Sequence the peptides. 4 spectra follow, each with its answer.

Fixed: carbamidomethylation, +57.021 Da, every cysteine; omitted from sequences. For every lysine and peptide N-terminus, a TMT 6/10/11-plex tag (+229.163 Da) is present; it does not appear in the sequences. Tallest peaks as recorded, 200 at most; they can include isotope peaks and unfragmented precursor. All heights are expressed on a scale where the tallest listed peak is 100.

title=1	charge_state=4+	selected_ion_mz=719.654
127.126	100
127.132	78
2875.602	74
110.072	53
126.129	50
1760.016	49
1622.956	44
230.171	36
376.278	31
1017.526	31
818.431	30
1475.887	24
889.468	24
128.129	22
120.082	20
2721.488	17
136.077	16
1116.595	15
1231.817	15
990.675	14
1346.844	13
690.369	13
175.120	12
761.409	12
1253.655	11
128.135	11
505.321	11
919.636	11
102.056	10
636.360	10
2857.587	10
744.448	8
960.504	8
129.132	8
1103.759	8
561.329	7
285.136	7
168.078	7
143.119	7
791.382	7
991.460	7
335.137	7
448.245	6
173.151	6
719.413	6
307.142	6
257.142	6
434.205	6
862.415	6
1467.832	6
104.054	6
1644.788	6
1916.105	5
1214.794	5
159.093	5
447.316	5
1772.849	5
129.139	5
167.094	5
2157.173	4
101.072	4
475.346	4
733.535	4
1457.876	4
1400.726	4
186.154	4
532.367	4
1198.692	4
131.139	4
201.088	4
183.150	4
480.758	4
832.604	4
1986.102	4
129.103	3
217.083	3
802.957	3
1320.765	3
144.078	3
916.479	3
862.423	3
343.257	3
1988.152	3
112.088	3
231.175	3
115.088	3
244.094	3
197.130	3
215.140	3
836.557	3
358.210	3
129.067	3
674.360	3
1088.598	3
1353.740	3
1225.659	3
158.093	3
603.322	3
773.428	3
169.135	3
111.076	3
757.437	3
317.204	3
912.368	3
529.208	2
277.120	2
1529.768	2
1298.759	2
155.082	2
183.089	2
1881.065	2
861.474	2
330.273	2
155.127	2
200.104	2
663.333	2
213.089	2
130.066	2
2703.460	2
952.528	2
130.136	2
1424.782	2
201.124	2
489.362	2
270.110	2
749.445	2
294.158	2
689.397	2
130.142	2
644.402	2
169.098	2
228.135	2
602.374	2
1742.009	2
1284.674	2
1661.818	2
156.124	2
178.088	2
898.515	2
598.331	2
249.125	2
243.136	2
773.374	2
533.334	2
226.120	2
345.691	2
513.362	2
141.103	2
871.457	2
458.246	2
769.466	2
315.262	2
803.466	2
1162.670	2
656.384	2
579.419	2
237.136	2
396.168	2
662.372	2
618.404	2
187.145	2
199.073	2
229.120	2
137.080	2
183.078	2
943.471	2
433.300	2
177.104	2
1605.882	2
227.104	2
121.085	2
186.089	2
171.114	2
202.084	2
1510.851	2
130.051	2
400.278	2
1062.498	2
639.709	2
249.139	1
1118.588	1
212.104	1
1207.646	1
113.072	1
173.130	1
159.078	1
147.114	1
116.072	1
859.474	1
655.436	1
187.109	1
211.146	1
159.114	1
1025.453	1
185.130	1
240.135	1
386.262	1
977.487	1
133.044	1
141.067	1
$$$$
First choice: SMIEAGAAGVHFEDQLASVKK 0.99
Modified residues: only the fixed ones
Backbone bonds with an ion: 20 of 20
Protein's organism: Cupriavidus necator
Labelled peaks:
* 101.07 = imm. Q
* 102.06 = imm. E
* 104.05 = imm. M
* 110.07 = imm. H
* 111.08 = imm. H isotope
* 120.08 = imm. F
* 121.09 = imm. F isotope
* 126.13 = reporter ion
* 127.13 = reporter ion
* 127.13 = reporter ion
* 128.13 = reporter ion
* 128.14 = reporter ion
* 129.07 = int AG
* 129.13 = reporter ion
* 129.14 = reporter ion
* 130.14 = reporter ion
* 130.14 = reporter ion
* 131.14 = reporter ion
* 141.07 = int AS-H2O
* 159.08 = int AS
* 159.11 = int SV-CO
* 169.10 = int SV-H2O
* 183.08 = int EA-H2O
* 185.13 = int LA
* 187.11 = int SV
* 200.10 = int AGA
* 201.09 = int EA
* 215.14 = int IE-CO
* 228.14 = int AGV
* 230.17 = cleaved tag
* 231.18 = cleaved tag isotope
* 237.14 = int VH
* 243.14 = int IE
* 244.09 = int DQ
* 249.13 = int FE-CO
* 257.14 = int HF-CO
* 277.12 = int FE
* 285.14 = int HF
* 294.16 = int GVH
* 317.20 = b1
* 376.28 = y1
* 448.25 = b2
* 529.21 = int HFED
* 533.33 = a3
* 561.33 = b3
* 662.37 = a4
* 690.37 = b4
* 733.54 = y2
* 761.41 = b5
* 818.43 = b6
* 832.60 = y3
* 861.47 = a7
* 871.46 = b7-H2O
* 889.47 = b7
* 919.64 = y4
* 943.47 = b16 2+
* 960.50 = b8
* 990.68 = y5
* 1017.53 = b9
* 1088.60 = a10
* 1103.76 = y6
* 1116.60 = b10
* 1214.79 = y7-NH3
* 1225.66 = a11
* 1231.82 = y7
* 1253.66 = b11
* 1346.84 = y8
* 1400.73 = b12
* 1457.88 = y9-H2O
* 1475.89 = y9
* 1529.77 = b13
* 1622.96 = y10
* 1644.79 = b14
* 1742.01 = y11-H2O
* 1760.02 = y11
* 1772.85 = b15
* 1916.11 = y13
* 2875.60 = precursor

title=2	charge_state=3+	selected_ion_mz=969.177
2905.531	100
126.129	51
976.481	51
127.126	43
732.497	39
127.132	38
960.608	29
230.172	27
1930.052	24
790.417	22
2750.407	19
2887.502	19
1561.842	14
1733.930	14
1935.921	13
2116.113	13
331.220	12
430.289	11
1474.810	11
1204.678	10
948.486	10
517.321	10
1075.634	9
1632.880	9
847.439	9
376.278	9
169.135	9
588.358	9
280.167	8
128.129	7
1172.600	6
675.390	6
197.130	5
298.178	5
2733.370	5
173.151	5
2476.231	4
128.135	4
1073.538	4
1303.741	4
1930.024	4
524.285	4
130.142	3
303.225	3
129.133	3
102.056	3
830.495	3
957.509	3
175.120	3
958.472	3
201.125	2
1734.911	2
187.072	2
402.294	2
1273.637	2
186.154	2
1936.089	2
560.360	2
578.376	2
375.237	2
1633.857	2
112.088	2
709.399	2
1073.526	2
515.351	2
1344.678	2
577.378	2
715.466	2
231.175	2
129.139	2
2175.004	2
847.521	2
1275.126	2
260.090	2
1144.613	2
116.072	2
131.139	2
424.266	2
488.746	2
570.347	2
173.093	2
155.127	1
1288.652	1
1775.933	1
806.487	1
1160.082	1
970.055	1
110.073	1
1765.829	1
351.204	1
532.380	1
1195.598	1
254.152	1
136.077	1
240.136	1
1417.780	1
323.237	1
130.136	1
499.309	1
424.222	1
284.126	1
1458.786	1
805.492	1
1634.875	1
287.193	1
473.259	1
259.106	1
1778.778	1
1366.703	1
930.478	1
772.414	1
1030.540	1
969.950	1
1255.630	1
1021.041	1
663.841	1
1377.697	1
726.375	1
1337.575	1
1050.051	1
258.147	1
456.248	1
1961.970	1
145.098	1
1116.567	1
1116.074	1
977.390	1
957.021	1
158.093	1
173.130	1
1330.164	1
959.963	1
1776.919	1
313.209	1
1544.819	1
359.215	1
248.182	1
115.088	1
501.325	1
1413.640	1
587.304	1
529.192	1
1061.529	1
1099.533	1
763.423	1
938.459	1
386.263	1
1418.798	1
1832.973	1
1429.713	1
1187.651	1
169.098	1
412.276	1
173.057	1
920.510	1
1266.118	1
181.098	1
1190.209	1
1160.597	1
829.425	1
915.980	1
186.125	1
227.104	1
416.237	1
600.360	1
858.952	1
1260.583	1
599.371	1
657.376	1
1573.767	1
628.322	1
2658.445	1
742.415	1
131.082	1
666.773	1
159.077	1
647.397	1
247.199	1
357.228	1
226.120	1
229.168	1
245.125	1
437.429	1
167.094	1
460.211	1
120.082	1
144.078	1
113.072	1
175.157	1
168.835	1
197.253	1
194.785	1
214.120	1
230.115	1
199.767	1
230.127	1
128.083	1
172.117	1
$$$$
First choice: TVSASDGEPVTASGNVEDIDSIRK 0.99
Modified residues: only the fixed ones
Backbone bonds with an ion: 23 of 23
Protein's organism: Cupriavidus necator
Labelled peaks:
* 102.06 = imm. E
* 112.09 = imm. R-NH3
* 126.13 = reporter ion
* 127.13 = reporter ion
* 127.13 = reporter ion
* 128.13 = reporter ion
* 128.14 = reporter ion
* 129.13 = reporter ion
* 129.14 = reporter ion
* 130.14 = reporter ion
* 130.14 = reporter ion
* 131.08 = int SA-CO
* 131.14 = reporter ion
* 145.10 = int TA-CO
* 159.08 = int SA
* 169.14 = int PV-CO
* 173.06 = int DG
* 173.09 = int TA
* 173.13 = int VT-CO
* 186.13 = int NV-CO
* 187.07 = int GE
* 197.13 = int PV
* 201.13 = int VT
* 214.12 = int NV
* 227.10 = int EP
* 230.17 = cleaved tag
* 231.18 = cleaved tag isotope
* 240.14 = int VSA-H2O
* 258.15 = int VSA
* 259.11 = int SGN
* 260.09 = int SDG
* 280.17 = int PVT-H2O
* 284.13 = int GEP
* 298.18 = int PVT
* 303.23 = a1
* 323.24 = y3 2+
* 331.22 = b1
* 357.23 = int SIR
* 376.28 = y1
* 402.29 = a2
* 412.28 = b2-H2O
* 424.27 = y5 2+
* 430.29 = b2
* 456.25 = int PVTAS
* 499.31 = b3-H2O
* 515.35 = y2-NH3
* 517.32 = b3
* 532.38 = y2
* 560.36 = a4
* 570.35 = b4-H2O
* 588.36 = b4
* 647.40 = a5
* 657.38 = b5-H2O
* 675.39 = b5
* 709.40 = y10 2+
* 715.47 = y4-NH3
* 732.50 = y4
* 772.41 = b6-H2O
* 790.42 = b6
* 829.43 = b7-H2O
* 830.50 = y5-NH3
* 847.44 = b7
* 847.52 = y5
* 858.95 = y14-NH3 2+
* 948.49 = a8
* 957.02 = y16-NH3 2+
* 958.47 = b8-H2O
* 960.61 = y6
* 976.48 = b8
* 1021.04 = y17-H2O 2+
* 1050.05 = y18-NH3 2+
* 1073.53 = b9
* 1075.63 = y7
* 1116.07 = y19 2+
* 1116.57 = y19 2+ isotope
* 1144.61 = a10
* 1172.60 = b10
* 1187.65 = y8-NH3
* 1204.68 = y8
* 1303.74 = y9
* 1344.68 = b12
* 1417.78 = y10
* 1474.81 = y11
* 1544.82 = y12-NH3
* 1561.84 = y12
* 1632.88 = y13
* 1733.93 = y14
* 1930.05 = y16
* 2116.11 = y18
* 2476.23 = y22
* 2905.53 = precursor

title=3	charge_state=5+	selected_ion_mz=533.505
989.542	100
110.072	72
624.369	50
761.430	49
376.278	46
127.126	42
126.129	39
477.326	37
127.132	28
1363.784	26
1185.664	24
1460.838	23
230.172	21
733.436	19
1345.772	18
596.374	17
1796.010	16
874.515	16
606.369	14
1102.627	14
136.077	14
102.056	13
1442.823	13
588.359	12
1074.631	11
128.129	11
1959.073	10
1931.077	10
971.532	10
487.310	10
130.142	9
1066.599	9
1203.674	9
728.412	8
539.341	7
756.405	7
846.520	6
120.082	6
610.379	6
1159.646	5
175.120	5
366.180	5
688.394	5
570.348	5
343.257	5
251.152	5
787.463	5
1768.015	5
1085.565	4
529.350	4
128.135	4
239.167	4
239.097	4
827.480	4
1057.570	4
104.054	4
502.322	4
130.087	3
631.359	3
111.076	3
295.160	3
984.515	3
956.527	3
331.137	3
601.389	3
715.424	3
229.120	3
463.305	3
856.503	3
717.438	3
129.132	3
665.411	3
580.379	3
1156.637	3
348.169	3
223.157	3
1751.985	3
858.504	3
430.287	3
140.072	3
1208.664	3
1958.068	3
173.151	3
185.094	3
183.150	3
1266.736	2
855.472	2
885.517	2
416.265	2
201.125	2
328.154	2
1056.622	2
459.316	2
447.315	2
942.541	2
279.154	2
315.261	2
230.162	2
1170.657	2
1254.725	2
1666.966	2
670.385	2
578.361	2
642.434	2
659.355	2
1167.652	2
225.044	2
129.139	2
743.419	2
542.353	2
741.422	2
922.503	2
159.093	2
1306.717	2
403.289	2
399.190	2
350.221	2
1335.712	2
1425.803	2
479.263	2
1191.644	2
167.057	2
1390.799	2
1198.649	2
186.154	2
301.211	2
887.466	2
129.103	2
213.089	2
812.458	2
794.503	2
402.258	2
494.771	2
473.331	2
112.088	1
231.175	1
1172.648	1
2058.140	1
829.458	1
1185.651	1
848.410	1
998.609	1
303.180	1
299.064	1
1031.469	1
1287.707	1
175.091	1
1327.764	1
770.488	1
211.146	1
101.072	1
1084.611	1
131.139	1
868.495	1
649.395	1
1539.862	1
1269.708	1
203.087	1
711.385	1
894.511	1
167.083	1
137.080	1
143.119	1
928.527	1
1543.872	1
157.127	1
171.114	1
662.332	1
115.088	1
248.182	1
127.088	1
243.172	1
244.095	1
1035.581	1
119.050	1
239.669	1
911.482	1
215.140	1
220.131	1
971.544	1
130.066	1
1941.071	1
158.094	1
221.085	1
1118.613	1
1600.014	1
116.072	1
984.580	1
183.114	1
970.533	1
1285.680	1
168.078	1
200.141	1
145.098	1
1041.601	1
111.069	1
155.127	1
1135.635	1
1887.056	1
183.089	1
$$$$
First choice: ISGHHLDITPPLREYVETK 0.99
Modified residues: only the fixed ones
Backbone bonds with an ion: 17 of 18
Protein's organism: Cupriavidus necator
Labelled peaks:
* 102.06 = imm. E
* 110.07 = imm. H
* 111.08 = imm. H isotope
* 112.09 = imm. R-NH3
* 126.13 = reporter ion
* 127.13 = reporter ion
* 127.13 = reporter ion
* 128.13 = reporter ion
* 128.14 = reporter ion
* 129.13 = reporter ion
* 129.14 = reporter ion
* 130.14 = reporter ion
* 131.14 = reporter ion
* 136.08 = imm. Y
* 137.08 = imm. Y isotope
* 183.15 = int PL-CO
* 201.13 = int LD-CO
* 211.15 = int PL
* 215.14 = int IT
* 223.16 = int HL-CO
* 229.12 = int LD
* 230.16 = y2-H2O 2+
* 230.17 = cleaved tag
* 231.18 = cleaved tag isotope
* 239.17 = y2 2+
* 239.67 = y2 2+ isotope
* 251.15 = int HL
* 315.26 = a1
* 343.26 = b1
* 366.18 = int HLD
* 376.28 = y1
* 430.29 = b2
* 459.32 = a3
* 477.33 = y2
* 479.26 = int HLDI
* 487.31 = b3
* 588.36 = y3-H2O
* 596.37 = a4
* 606.37 = y3
* 624.37 = b4
* 659.36 = int PLREY
* 733.44 = a5
* 743.42 = b5-H2O
* 756.41 = int PPLREY
* 761.43 = b5
* 846.52 = a6
* 856.50 = b6-H2O
* 868.50 = y5
* 874.52 = b6
* 971.53 = b7-H2O
* 989.54 = b7
* 1074.63 = a8
* 1084.61 = b8-H2O
* 1102.63 = b8
* 1135.64 = y7-H2O
* 1185.66 = b9-H2O
* 1203.67 = b9
* 1266.74 = y8
* 1345.77 = y9-H2O
* 1363.78 = y9
* 1442.82 = y10-H2O
* 1460.84 = y10
* 1543.87 = y11-H2O
* 1666.97 = b13
* 1768.02 = a14
* 1796.01 = b14
* 1931.08 = a15
* 1941.07 = b15-H2O
* 1959.07 = b15
* 2058.14 = b16

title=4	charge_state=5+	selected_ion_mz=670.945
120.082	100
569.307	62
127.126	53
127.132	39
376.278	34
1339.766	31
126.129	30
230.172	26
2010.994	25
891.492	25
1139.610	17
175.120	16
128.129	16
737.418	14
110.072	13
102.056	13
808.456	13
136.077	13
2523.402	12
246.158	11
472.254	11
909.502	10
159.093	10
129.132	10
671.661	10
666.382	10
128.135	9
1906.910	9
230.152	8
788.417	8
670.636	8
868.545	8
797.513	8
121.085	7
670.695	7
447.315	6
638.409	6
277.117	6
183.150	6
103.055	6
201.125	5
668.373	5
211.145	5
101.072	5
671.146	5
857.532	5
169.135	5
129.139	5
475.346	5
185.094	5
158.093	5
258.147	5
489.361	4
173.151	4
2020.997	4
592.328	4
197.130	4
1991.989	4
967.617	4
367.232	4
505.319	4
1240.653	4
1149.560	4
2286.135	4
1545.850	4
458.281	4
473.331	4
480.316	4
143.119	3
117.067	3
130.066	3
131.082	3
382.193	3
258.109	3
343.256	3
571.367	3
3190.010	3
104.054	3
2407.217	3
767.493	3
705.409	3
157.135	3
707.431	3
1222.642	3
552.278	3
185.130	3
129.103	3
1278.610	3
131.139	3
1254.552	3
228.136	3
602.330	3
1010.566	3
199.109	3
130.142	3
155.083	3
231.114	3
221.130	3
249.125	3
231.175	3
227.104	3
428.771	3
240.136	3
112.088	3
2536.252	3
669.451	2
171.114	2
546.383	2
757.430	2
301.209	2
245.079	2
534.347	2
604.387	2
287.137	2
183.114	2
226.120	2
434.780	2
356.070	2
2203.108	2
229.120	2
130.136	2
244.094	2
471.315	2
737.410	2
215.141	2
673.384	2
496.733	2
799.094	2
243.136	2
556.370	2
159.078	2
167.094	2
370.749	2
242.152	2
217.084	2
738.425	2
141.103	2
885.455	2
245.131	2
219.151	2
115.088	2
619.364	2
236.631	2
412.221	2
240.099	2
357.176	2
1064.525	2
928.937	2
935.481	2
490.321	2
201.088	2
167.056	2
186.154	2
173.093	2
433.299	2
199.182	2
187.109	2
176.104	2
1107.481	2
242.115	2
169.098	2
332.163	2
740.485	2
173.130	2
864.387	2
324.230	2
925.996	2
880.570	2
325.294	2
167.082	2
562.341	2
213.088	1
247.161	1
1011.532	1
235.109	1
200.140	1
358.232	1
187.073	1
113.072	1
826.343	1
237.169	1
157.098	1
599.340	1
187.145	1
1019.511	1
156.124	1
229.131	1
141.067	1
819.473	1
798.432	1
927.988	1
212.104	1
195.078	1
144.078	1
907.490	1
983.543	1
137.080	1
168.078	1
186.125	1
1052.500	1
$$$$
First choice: HLGEAATFTTPLLMHIAEEDEFVPPEAR 0.90
Modified residues: only the fixed ones
Backbone bonds with an ion: 13 of 27
Protein's organism: Cupriavidus necator
Labelled peaks:
* 102.06 = imm. E
* 104.05 = imm. M
* 110.07 = imm. H
* 112.09 = imm. R-NH3
* 120.08 = imm. F
* 121.09 = imm. F isotope
* 126.13 = reporter ion
* 127.13 = reporter ion
* 127.13 = reporter ion
* 128.13 = reporter ion
* 128.14 = reporter ion
* 129.13 = reporter ion
* 129.14 = reporter ion
* 130.14 = reporter ion
* 130.14 = reporter ion
* 131.14 = reporter ion
* 143.12 = int LG-CO
* 155.08 = int AT-H2O
* 157.14 = int IA-CO
* 158.09 = y1-NH3
* 159.08 = int GE-CO
* 169.14 = int VP-CO
* 171.11 = int LG
* 173.09 = int AT
* 175.12 = y1
* 183.15 = int PL-CO
* 185.13 = int IA
* 187.07 = int GE
* 197.13 = int VP
* 199.11 = int TP
* 201.09 = int EA
* 211.15 = int PL
* 217.08 = int ED-CO
* 221.13 = int TF-CO
* 227.10 = int PE
* 229.13 = y2-NH3
* 230.17 = cleaved tag
* 231.11 = int TF-H2O
* 231.18 = cleaved tag isotope
* 236.63 = y4 2+
* 240.10 = int GEA-H2O
* 245.08 = int ED
* 245.13 = int LM
* 246.16 = y2
* 247.16 = y2 isotope
* 249.13 = int TF
* 258.11 = int GEA
* 324.23 = int PLL
* 367.23 = b1
* 382.19 = int LMH
* 472.25 = y4
* 480.32 = b2
* 552.28 = y5-NH3
* 569.31 = y5
* 592.33 = int PLLMH
* 666.38 = b4
* 668.37 = y6
* 737.42 = b5
* 738.43 = b5 isotope
* 808.46 = b6
* 891.49 = b7-H2O
* 909.50 = b7
* 1139.61 = b9-H2O
* 1240.65 = b10-H2O
* 2407.22 = b20
* 2536.25 = b21

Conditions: Source organism: Cupriavidus necator H16. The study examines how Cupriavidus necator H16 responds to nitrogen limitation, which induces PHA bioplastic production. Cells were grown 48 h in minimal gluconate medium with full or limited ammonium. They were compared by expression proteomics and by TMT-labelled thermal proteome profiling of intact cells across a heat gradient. Cells lysed in urea or heated over a 30–100 °C gradient then lysed; tryptic digestion, TMT-10plex labelling for thermal profiling; nano-LC C18, 300 min gradient; Q Exactive positive mode, top-12 DDA HCD; MaxQuant search. For digestion, trypsin was used. These spectra were measured on Q Exactive. Charge deconvolution was applied to those fragments whose charge was readable.